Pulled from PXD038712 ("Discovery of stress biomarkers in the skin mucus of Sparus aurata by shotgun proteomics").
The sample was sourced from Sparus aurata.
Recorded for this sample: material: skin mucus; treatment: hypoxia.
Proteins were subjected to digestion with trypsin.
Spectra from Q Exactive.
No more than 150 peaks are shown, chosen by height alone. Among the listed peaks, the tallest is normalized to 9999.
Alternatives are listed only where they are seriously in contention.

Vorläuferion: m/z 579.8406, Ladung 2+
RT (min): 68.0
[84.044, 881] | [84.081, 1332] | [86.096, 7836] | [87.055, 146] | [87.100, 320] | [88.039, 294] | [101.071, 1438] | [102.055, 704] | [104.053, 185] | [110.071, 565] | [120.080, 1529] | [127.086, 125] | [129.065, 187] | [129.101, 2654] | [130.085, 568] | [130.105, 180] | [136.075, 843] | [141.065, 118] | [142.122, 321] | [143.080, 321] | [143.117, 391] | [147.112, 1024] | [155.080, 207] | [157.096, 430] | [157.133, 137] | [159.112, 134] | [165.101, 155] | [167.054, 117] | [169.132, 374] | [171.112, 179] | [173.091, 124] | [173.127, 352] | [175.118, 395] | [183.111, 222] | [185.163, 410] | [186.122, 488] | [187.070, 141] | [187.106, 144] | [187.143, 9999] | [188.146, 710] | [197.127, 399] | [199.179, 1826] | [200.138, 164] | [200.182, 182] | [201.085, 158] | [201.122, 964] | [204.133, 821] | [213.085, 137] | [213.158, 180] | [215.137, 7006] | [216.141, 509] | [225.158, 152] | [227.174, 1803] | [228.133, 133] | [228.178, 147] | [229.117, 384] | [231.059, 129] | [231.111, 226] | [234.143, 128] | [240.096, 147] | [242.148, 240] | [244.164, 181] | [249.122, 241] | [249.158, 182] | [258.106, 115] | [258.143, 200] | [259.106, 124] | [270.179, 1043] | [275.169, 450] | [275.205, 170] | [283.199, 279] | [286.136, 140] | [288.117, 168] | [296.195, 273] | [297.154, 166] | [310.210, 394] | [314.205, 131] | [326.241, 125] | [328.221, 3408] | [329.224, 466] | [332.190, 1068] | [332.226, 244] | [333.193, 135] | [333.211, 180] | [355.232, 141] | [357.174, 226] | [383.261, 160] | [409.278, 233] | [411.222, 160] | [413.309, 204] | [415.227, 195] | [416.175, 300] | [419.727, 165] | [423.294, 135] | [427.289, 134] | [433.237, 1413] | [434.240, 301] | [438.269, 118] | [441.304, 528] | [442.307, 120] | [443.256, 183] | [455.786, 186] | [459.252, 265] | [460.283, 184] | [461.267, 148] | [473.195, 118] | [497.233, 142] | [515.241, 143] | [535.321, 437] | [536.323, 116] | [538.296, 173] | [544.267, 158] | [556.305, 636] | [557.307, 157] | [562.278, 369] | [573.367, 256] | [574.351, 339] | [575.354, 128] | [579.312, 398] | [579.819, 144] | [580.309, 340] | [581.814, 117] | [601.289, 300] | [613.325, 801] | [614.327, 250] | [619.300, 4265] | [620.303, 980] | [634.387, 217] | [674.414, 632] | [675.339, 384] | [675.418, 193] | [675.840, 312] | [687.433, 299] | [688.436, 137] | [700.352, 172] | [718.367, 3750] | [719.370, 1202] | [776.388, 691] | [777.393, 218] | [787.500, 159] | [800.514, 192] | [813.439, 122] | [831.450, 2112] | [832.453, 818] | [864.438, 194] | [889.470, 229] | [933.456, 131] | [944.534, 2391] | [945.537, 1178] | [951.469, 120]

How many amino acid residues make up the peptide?
Residue count: 12.

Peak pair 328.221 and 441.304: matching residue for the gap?
Gap of 113.083 observed, consistent with residue mass 113.084 for leucine or isoleucine (L/I).

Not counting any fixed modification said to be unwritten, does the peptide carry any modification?
Modifications to report: none.

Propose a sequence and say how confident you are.
TILLVGETGAGK (confident)

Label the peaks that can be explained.
147.112 → y1
204.133 → y2
275.169 → y3
332.190 → y4
433.237 → y5
562.278 → y6
619.300 → y7
718.367 → y8
831.450 → y9
944.534 → y10
215.137 → b2
328.221 → b3
441.304 → b4
129.101 → y1-H2O
130.085 → y1-NH3
186.122 → y2-H2O
187.106 → y2-NH3
258.143 → y3-NH3
415.227 → y5-H2O
544.267 → y6-H2O
601.289 → y7-H2O
700.352 → y8-H2O
813.439 → y9-H2O
197.127 → b2-H2O
310.210 → b3-H2O
423.294 → b4-H2O
187.143 → a2
413.309 → a4
101.071 → internal GA-CO
129.065 → internal GA
157.096 → internal VG
185.163 → internal LV-CO
187.070 → internal GE
199.179 → internal IL-CO
213.158 → internal LV
227.174 → internal IL
270.179 → internal LVG
286.136 → internal VGE
288.117 → internal GET
326.241 → internal LLV
383.261 → internal LLVG
84.044 → immonium E-H2O
84.081 → immonium K-NH3
86.096 → immonium L/I
102.055 → immonium E
87.100 → immonium L/I 13C
130.105 → y1-H2O 13C
188.146 → a2 13C
200.182 → internal IL-CO 13C
216.141 → b2 13C
228.178 → internal IL 13C
329.224 → b3 13C
333.193 → y4 13C
434.240 → y5 13C
442.307 → b4 13C
620.303 → y7 13C
719.370 → y8 13C
832.453 → y9 13C
945.537 → y10 13C

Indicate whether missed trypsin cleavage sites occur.
Missed sites: 0.

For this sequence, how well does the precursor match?
Calculated m/z: 579.8401; error: +0.9 ppm.

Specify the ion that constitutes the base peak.
Ion: a2. m/z: 187.143. Corresponds to the first 2 residues (TI), charge 1+, minus CO.

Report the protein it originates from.
Septin-type G domain-containing protein (LOC115592721, A0A671VMV8), residues 92 to 103; number of other genes with the same peptide: 3.